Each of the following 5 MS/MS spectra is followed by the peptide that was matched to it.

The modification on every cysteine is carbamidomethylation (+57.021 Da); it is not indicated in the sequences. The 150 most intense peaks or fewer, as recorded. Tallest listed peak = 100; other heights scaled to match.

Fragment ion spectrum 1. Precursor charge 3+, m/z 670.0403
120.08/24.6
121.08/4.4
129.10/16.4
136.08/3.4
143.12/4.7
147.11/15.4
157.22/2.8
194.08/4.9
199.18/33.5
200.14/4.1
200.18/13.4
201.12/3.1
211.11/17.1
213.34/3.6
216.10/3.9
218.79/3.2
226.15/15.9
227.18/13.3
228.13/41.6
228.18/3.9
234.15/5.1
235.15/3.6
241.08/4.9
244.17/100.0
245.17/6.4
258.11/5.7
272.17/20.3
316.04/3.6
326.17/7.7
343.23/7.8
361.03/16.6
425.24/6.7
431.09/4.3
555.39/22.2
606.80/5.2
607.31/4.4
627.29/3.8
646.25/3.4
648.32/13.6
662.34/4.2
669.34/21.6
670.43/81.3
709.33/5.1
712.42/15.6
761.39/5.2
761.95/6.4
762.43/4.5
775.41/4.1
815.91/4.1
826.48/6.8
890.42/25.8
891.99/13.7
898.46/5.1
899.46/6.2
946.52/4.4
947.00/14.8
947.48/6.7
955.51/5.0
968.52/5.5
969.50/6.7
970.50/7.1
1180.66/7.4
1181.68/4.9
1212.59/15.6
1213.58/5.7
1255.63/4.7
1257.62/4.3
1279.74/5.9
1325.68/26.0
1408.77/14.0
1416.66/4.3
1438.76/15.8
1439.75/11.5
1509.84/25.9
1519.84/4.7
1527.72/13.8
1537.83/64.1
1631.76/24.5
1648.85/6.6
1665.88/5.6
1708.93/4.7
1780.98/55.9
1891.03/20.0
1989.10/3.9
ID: VQEEVNTTRPAVDLIVPK
Confidence: 90%
Error: -0.5 ppm; Source protein: histone acetyltransferase (LOC113503955, A0A7E5WP24); Observed mass: 2007.099 Da; Residues the ladder does not order: V1-Q2, N6-I15
Annotation: 129.10 [y1-H2O], 147.11 [y1], 200.14 [a2], 211.11 [b2-NH3], 226.15 [y2-H2O], 228.13 [b2], 244.17 [y2], 245.17 [y2+i], 343.23 [y3], 712.42 [y13²⁺], 761.95 [y14²⁺], 826.48 [y15²⁺], 1648.85 [b15-NH3], 1665.88 [b15], 1780.98 [y16], 1891.03 [y17-H2O]

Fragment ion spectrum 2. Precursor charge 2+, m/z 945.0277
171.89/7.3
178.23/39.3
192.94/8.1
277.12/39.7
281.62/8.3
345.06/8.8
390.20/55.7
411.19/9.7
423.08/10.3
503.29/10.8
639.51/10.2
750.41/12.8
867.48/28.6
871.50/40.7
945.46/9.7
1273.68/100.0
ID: EFILIPPTDLPFVPYK
Confidence: 90%
Error: +1.2 ppm; Source protein: Uncharacterized protein LOC113494218 (LOC113494218, A0A7E5VIW9); Observed mass: 1888.041 Da; Residues the ladder does not order: E1-F2, P6-L10, P11-K16
Annotation: 277.12 [b2], 390.20 [b3], 411.19 [internal PPTD], 503.29 [b4], 750.41 [y6], 871.50 [y15-H2O²⁺], 1273.68 [y11]

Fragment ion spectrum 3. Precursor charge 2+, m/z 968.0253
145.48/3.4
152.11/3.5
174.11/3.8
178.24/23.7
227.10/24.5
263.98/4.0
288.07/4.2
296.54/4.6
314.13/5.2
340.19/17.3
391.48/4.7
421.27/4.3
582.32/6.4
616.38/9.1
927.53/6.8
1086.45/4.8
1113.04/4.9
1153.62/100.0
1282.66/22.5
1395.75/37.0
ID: LSPEILEPEPVDINTIR
Confidence: 90%
Error: -0.0 ppm; Source protein: General transcription factor IIE subunit 1 (LOC113494975, A0A7E5VLZ9); Observed mass: 1934.036 Da; Residues the ladder does not order: L1-I5, P8-E9, P10-D12, I13-R17
Annotation: 227.10 [internal PE], 340.19 [internal PEI], 616.38 [y5], 927.53 [y8], 1153.62 [y10], 1282.66 [y11], 1395.75 [y12]

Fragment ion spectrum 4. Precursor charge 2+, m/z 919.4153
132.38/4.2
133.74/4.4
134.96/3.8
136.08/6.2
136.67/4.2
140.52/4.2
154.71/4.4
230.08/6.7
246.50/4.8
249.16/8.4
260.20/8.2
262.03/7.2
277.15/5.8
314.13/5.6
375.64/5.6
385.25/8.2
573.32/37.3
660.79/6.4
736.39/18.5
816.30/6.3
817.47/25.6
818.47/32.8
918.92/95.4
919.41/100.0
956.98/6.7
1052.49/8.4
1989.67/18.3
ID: IYM(ox)SDETM(ox)VYPTDIK
Confidence: 90%
Error: -0.1 ppm; Source protein: Protein yellow (LOC113498622, A0A7E5W1J7); Observed mass: 1836.816 Da; Residues the ladder does not order: I1-Y2, M3-V9, P11-D13, I14-K15
Annotation: 136.08 [imm. Y], 249.16 [a2], 260.20 [y2], 277.15 [b2], 314.13 [internal PTD], 573.32 [y5], 736.39 [y6]

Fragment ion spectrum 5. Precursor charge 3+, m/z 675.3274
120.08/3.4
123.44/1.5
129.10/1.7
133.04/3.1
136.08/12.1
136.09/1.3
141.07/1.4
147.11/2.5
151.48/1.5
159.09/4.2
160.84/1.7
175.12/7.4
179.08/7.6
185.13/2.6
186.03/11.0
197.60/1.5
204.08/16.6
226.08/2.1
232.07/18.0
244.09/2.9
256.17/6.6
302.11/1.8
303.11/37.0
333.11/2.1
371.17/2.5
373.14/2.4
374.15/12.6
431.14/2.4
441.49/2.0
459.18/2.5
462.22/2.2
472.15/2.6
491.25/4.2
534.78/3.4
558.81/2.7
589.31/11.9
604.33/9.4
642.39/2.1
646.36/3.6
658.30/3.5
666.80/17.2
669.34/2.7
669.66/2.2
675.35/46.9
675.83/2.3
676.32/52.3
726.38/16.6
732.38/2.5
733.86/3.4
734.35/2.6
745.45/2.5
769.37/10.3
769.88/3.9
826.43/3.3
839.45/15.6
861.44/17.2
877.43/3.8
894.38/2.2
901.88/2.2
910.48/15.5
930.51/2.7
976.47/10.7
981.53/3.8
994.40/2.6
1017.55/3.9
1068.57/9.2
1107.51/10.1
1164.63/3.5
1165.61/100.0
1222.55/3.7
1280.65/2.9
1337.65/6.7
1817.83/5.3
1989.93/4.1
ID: CAAALAEGDPSAALHWVER
Confidence: 99%
Error: +1.1 ppm; Observed mass: 2022.960 Da; Residues the ladder does not order: C1-A2, W16-E18
Annotation: 133.04 [a1], 159.09 [imm. W], 175.12 [y1], 185.13 [internal AL], 204.08 [a2], 232.07 [b2], 256.17 [internal AAL], 303.11 [b3], 373.14 [internal AEGD], 374.15 [b4], 534.78 [y9²⁺], 589.31 [y4], 669.34 [y12²⁺], 669.66 [precursor-NH3³⁺], 726.38 [y5], 733.86 [y13²⁺], 769.37 [y14²⁺], 769.88 [y14²⁺+i], 839.45 [y6], 861.44 [y16²⁺], 910.48 [y7], 981.53 [y8], 1068.57 [y9], 1165.61 [y10], 1280.65 [y11], 1337.65 [y12]

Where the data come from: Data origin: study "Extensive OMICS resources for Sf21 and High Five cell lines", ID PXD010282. Organisms in this study: Spodoptera frugiperda and Trichoplusia ni. Protease: trypsin. Processing: isotope clusters collapsed and converted to charge 1; other peaks left as measured.